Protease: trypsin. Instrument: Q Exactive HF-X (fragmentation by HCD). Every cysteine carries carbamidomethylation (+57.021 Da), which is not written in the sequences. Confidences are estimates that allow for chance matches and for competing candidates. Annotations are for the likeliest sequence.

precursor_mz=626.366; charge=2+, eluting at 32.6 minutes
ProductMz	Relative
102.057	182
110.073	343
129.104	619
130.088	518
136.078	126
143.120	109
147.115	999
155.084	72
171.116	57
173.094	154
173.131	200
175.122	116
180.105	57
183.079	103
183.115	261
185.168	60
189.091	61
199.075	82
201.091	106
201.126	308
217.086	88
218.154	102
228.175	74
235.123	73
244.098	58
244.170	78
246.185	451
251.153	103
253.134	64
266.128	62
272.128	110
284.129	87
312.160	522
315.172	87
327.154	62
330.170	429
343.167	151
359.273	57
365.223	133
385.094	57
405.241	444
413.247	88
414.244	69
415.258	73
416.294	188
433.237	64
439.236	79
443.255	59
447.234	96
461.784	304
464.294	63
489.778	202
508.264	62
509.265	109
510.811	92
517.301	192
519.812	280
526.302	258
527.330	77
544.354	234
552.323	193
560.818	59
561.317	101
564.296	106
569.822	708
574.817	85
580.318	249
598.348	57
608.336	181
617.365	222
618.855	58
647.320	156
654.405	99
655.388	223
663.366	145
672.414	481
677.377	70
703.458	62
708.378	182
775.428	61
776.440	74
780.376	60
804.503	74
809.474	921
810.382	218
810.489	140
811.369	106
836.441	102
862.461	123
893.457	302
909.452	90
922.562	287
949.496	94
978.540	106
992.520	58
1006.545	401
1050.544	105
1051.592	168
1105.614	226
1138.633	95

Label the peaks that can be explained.
102.057 is imm(E), 110.073 is imm(H), 129.104 is y1-H2O, 130.088 is y1-NH3, 143.120 is internal GL-CO, 147.115 is y1, 171.116 is internal GL, 173.131 is a2, 183.115 is b2-H2O, 189.091 is internal SE-CO, 199.075 is internal SE-H2O, 201.126 is b2, 217.086 is internal SE, 228.175 is y2-H2O, 246.185 is y2, 251.153 is internal LH, 266.128 is internal HQ, 312.160 is b3-H2O, 330.170 is b3, 359.273 is y3, 405.241 is y7²⁺, 415.258 is a4, 416.294 is y4, 443.255 is b4, 447.234 is b8²⁺, 461.784 is y8²⁺, 517.301 is y9-H2O²⁺, 526.302 is y9²⁺, 527.330 is y5-NH3, 544.354 is y5, 552.323 is a5, 560.818 is y10-H2O²⁺, 569.822 is y10²⁺, 580.318 is b5, 617.365 is precursor-H2O²⁺, 655.388 is y6-NH3, 672.414 is y6, 708.378 is b6, 809.474 is y7, 836.441 is b7, 893.457 is b8, 922.562 is y8, 1006.545 is b9, 1105.614 is b10, 1138.633 is y10

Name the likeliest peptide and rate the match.
LSELHQQGLVK
Estimated probability: 0.99
Likely interfering peptide: VGDAVYGAASADR, charge 2, m/z 626.31; its peaks: 175.122 is y1, 272.128 is b3, 343.167 is b4, 647.320 is y7, 810.382 is y8, 909.452 is y9